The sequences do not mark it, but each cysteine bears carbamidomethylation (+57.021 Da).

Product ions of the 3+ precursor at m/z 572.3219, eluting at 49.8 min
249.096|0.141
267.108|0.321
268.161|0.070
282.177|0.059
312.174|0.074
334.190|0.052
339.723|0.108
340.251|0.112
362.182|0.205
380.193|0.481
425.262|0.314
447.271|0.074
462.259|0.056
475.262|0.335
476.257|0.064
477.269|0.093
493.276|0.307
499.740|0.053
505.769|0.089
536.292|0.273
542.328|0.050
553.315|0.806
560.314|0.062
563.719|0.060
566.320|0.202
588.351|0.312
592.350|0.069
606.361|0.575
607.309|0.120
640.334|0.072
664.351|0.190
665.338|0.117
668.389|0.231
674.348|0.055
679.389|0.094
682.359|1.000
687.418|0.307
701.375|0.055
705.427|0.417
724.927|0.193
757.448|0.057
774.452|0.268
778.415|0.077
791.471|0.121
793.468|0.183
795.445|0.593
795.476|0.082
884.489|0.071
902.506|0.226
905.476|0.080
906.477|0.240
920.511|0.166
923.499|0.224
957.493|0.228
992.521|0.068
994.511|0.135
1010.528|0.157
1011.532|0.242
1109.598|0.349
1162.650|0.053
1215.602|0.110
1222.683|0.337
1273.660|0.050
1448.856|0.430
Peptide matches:
- EHLILVSQLEQLHR 99%
Elemental formula: C76H127N23O22 | Explained intensity: 81% | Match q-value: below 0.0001
Matched peaks: [(312.174, "y2"), (425.262, "y3"), (553.315, "y4"), (682.359, "y5"), (795.445, "y6"), (923.499, "y7"), (462.259, "y7++"), (1010.528, "y8"), (505.769, "y8++"), (1109.598, "y9"), (1222.683, "y10"), (668.389, "y11++"), (1448.856, "y12"), (724.927, "y12++"), (793.468, "y13++"), (267.108, "b2"), (380.193, "b3"), (493.276, "b4"), (606.361, "b5"), (705.427, "b6"), (920.511, "b8"), (1162.650, "b10"), (536.292, "y4-NH3"), (664.351, "y5-H2O"), (665.338, "y5-NH3"), (778.415, "y6-NH3"), (906.477, "y7-NH3"), (992.521, "y8-H2O"), (249.096, "b2-H2O"), (362.182, "b3-H2O"), (475.262, "b4-H2O"), (588.351, "b5-H2O"), (687.418, "b6-H2O"), (774.452, "b7-H2O"), (902.506, "b8-H2O"), (1273.660, "b11-NH3"), (566.320, "precursor-H2O+++")]

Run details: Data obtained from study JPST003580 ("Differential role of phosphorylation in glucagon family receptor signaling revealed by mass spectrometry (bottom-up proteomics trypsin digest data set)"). The sample under study is from Homo sapiens. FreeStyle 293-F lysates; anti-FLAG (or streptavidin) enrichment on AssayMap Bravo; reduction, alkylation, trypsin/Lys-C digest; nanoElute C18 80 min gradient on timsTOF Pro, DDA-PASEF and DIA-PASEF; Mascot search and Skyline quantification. Experimental condition: strain: FreeStyle 293-F; material: cells; treatment: vehicle (DMSO); time: 10 min. Digestion enzyme: trypsin.